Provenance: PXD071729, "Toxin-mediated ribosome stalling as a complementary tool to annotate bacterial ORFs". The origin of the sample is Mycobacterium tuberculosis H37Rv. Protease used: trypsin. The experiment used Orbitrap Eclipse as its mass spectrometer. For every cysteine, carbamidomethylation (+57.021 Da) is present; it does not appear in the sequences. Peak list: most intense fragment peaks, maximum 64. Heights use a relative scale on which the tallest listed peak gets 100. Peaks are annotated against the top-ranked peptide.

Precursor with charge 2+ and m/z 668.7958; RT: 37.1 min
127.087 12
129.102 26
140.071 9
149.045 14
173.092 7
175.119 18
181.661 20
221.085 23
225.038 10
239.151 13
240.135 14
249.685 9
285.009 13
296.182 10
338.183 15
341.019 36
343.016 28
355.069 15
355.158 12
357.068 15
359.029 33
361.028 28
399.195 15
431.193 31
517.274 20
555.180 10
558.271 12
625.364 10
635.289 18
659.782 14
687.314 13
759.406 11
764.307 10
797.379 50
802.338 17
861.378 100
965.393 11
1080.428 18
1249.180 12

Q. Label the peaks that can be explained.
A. y1 +R = 175.119, y2 +Y = 338.183, y4 +YG = 558.271, y5 +E = 687.314, y6 +D = 802.338, y7 +Y = 965.393, y8 +D = 1080.428, b2-18 = 239.151, b2-17 = 240.135, b3-17 = 355.158

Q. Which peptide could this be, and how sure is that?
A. {"QKDYDEYGYR": "99%"}

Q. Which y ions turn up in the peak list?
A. y1, y2, y4, y5, y6, y7 and y8.